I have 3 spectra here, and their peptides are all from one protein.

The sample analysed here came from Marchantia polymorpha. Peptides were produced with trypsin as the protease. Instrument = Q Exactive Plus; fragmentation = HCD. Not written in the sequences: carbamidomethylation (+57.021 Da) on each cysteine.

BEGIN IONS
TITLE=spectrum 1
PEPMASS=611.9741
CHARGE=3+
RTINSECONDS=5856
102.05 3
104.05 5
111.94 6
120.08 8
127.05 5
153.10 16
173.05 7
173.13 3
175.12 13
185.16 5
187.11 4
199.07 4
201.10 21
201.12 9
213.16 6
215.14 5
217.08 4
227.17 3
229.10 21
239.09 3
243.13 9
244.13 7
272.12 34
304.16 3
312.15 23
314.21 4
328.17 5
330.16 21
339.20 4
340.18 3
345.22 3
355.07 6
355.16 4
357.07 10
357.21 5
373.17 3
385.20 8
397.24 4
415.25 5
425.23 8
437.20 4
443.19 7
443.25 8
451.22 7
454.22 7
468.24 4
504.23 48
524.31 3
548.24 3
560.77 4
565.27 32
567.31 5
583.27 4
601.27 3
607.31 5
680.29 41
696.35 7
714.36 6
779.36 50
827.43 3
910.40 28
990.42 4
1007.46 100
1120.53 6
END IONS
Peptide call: GDVIESLLPMVDNFER
Reliability: near certain, 99%
Annotated peaks: immonium E = 102.05 | immonium M = 104.05 | immonium F = 120.08 | b2 = 173.05 | internal SL-28 = 173.13 | y1 = 175.12 | internal VI-28 = 185.16 | internal ES-18 = 199.07 | internal PM-28 = 201.10 | internal SL = 201.12 | internal VI = 213.16 | internal IE-28 = 215.14 | internal ES = 217.08 | internal LL = 227.17 | internal PM = 229.10 | internal IE = 243.13 | a3 = 244.13 | b3 = 272.12 | y2 = 304.16 | internal IES-18 = 312.15 | internal SLL = 314.21 | internal PMV = 328.17 | internal IES = 330.16 | a4 = 357.21 | b4 = 385.20 | internal PMVD = 443.19 | internal IESL = 443.25 | y3 = 451.22 | y8(2+) = 504.23 | y4-17 = 548.24 | y9(2+) = 560.77 | y4 = 565.27 | b6-18 = 583.27 | b6 = 601.27 | y5 = 680.29 | b7-18 = 696.35 | b7 = 714.36 | y6 = 779.36 | y7 = 910.40 | y8-17 = 990.42 | y8 = 1007.46 | y9 = 1120.53

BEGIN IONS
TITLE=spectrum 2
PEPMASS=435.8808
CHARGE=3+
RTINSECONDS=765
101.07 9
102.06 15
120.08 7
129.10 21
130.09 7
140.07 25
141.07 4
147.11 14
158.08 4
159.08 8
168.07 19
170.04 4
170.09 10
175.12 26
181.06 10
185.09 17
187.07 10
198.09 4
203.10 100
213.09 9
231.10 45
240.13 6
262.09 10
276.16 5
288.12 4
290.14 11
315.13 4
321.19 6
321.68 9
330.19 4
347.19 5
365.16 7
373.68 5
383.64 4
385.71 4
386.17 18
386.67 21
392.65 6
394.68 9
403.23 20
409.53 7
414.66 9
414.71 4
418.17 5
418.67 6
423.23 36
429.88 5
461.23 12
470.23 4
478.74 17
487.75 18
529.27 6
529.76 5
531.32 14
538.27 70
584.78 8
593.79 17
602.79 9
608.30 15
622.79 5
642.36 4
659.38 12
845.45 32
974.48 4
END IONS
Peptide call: TETEGEQKIDR
Reliability: near certain, 99%
Annotated peaks: immonium Q = 101.07 | immonium E = 102.06 | internal EG-28 = 159.08 | y1 = 175.12 | internal EG = 187.07 | a2 = 203.10 | b2-18 = 213.09 | b2 = 231.10 | internal TEG = 288.12 | y2 = 290.14 | internal GEQ = 315.13 | y5-18(2+) = 321.19 | y5-17(2+) = 321.68 | y5(2+) = 330.19 | y6-18(2+) = 385.71 | y3 = 403.23 | y7-17(2+) = 414.71 | y7(2+) = 423.23 | precursor-18(3+) = 429.88 | y8-18(2+) = 478.74 | y8(2+) = 487.75 | y9-18(2+) = 529.27 | y9-17(2+) = 529.76 | y4 = 531.32 | y9(2+) = 538.27 | y10-18(2+) = 593.79 | y10(2+) = 602.79 | y5-17 = 642.36 | y5 = 659.38 | y7 = 845.45 | y8 = 974.48

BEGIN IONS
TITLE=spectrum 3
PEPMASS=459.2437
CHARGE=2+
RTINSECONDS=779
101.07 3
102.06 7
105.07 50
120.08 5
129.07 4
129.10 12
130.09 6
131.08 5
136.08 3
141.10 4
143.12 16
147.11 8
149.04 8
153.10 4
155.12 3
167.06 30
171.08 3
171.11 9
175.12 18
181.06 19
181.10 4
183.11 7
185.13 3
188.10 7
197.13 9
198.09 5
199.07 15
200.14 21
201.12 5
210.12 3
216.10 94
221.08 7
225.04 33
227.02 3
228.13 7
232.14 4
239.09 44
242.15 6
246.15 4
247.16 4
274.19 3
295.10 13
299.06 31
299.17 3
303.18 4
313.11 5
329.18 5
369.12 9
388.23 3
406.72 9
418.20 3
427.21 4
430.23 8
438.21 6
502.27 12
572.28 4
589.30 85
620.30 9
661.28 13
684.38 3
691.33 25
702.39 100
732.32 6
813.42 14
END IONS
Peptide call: SQISNNVR
Reliability: near certain, 99%
Annotated peaks: immonium Q = 101.07 | y1 = 175.12 | internal IS-18 = 183.11 | a2 = 188.10 | b2-18 = 198.09 | b2-17 = 199.07 | internal IS = 201.12 | b2 = 216.10 | internal QI = 242.15 | y2 = 274.19 | b3 = 329.18 | y3 = 388.23 | y7-18(2+) = 406.72 | y4 = 502.27 | y5-17 = 572.28 | y5 = 589.30 | y6-18 = 684.38 | y6 = 702.39 | y7-17 = 813.42

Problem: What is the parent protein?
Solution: GrpE protein homolog (AXG93_2772s1130, A0A176WGI7).

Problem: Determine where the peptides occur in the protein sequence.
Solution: SQISNNVR (169-176), GDVIESLLPMVDNFER (177-192), TETEGEQKIDR (199-209).

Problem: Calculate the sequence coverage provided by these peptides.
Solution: Out of 308 residues, 35; that is 11%.